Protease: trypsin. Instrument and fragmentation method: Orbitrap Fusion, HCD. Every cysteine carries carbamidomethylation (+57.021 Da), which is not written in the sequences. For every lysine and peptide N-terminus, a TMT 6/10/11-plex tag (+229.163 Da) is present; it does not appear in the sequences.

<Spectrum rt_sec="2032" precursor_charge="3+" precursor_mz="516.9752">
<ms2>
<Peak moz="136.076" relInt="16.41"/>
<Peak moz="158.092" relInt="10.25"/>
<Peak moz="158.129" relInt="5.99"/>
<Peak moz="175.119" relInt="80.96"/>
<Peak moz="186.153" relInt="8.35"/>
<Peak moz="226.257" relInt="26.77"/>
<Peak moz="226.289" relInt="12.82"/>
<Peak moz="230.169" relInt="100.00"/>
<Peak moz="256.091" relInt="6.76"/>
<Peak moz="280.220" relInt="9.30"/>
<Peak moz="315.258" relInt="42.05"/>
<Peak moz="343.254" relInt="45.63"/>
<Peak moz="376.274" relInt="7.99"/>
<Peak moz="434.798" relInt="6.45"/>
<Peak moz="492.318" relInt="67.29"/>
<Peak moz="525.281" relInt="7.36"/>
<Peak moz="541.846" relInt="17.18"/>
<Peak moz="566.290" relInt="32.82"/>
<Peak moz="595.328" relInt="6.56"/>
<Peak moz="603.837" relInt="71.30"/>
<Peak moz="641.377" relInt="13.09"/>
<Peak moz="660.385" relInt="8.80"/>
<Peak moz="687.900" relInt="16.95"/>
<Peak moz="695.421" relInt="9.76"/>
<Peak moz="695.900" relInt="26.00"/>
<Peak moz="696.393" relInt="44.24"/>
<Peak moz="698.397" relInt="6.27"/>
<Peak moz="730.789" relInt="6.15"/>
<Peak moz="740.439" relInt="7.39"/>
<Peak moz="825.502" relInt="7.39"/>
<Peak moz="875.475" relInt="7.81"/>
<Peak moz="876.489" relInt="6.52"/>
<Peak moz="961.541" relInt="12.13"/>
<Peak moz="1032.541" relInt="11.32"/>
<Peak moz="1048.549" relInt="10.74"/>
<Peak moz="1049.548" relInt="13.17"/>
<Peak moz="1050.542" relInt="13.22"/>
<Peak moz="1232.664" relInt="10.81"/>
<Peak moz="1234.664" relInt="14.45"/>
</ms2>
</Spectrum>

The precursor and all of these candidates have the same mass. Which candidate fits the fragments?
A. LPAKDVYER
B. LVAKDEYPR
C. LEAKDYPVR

A fits best.

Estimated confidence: fairly high, 95%
Fragment assignments: 136.076 [immonium Y], 158.092 [y1-NH3], 175.119 [y1], 230.169 [intact tag], 315.258 [a1], 343.254 [b1], 434.798 [b4++], 492.318 [b5++], 541.846 [b6++], 566.290 [y4], 595.328 [y8-NH3++], 603.837 [y8++], 641.377 [internal-PAKD], 687.900 [b8++]